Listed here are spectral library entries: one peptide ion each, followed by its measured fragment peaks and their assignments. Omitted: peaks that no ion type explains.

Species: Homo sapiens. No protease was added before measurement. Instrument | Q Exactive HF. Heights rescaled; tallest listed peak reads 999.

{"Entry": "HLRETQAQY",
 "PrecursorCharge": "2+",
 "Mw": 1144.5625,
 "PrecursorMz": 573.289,
 "data": [[84.045,325,"imm. E-H2O"],[86.097,132,"imm. L/I"],[101.072,352,"imm. Q"],[102.056,71,"imm. E"],[110.072,892,"imm. H"],[136.076,359,"imm. Y"],[182.082,277,"y1"],[200.103,129,"QA internal"],[223.156,330,"a2"],[251.151,386,"b2"],[292.129,360,"y2-H2O"],[293.113,319,"y2-NH3"],[310.140,122,"y2"],[364.151,58,"y3-NH3"],[383.204,153,"b6++"],[474.239,58,"b8-NH3++"],[637.340,56,"b5"],[765.402,371,"b6"],[808.445,518,"a7"],[836.435,999,"b7"],[878.408,57,"y7-NH3"],[895.415,107,"y7"],[936.496,82,"a8"],[964.492,454,"b8"],[1008.520,55,"y8"]]}
Probability: 99%

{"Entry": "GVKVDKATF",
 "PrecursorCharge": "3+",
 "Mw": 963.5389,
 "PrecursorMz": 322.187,
 "data": [[72.082,356,"imm. V"],[74.061,61,"imm. T"],[84.081,300,"imm. K-NH3"],[88.040,11,"imm. D"],[120.081,513,"imm. F"],[129.103,999,"a2"],[157.098,51,"b2"],[166.087,172,"y1"],[173.092,12,"AT internal"],[200.176,17,"VK-CO internal"],[228.171,21,"VK internal"],[244.130,26,"DK internal"],[249.124,13,"y2-H2O"],[267.134,28,"y2"],[320.161,18,"y3-H2O"],[343.198,24,"KVD internal"],[384.261,17,"b4"],[396.224,38,"y7-NH3++"],[404.733,20,"y7++"],[414.234,38,"VDKA internal"],[416.214,23,"DKAT internal"],[466.267,26,"y4"],[581.294,44,"y5"],[680.358,22,"y6"]]}
Probability: 99%

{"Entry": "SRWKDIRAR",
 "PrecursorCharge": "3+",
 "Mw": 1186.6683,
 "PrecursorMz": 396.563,
 "data": [[84.082,21,"imm. K-NH3"],[86.097,31,"imm. L/I"],[175.120,12,"y1"],[249.662,18,"y4-NH3++"],[472.776,12,"y7++"],[515.343,999,"y4"],[558.315,10,"b4"],[655.333,17,"b5-H2O"],[656.321,21,"b5-NH3"],[673.344,345,"b5"],[1187.681,611,"parent"]]}
Probability: 99%

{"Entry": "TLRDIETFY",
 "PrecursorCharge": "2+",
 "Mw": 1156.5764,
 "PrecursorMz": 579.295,
 "data": [[84.045,33,"imm. E-H2O"],[86.097,161,"imm. L/I"],[120.081,999,"imm. F"],[136.076,248,"imm. Y"],[182.082,421,"y1"],[187.144,48,"a2"],[215.140,18,"b2"],[221.129,79,"TF-CO internal"],[249.124,47,"TF internal"],[329.150,105,"y2"],[486.268,45,"b4"],[599.351,29,"b5"],[700.400,33,"a6"],[728.391,246,"b6"],[801.448,59,"a7"],[811.432,326,"b7-H2O"],[829.442,374,"b7"],[948.518,228,"a8"],[976.510,170,"b8"]]}
Probability: 99%

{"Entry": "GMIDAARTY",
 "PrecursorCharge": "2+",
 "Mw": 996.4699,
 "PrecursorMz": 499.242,
 "data": [[74.061,44,"imm. T"],[86.097,999,"imm. L/I"],[136.076,142,"imm. Y"],[161.075,243,"a2"],[182.082,68,"y1"],[189.070,135,"b2"],[201.124,71,"ID-CO internal"],[229.119,64,"ID internal"],[283.129,37,"y2"],[400.229,33,"AART internal"],[510.267,140,"y4"],[581.305,455,"y5"],[696.330,497,"y6"],[809.416,195,"y7"]]}
Probability: 99%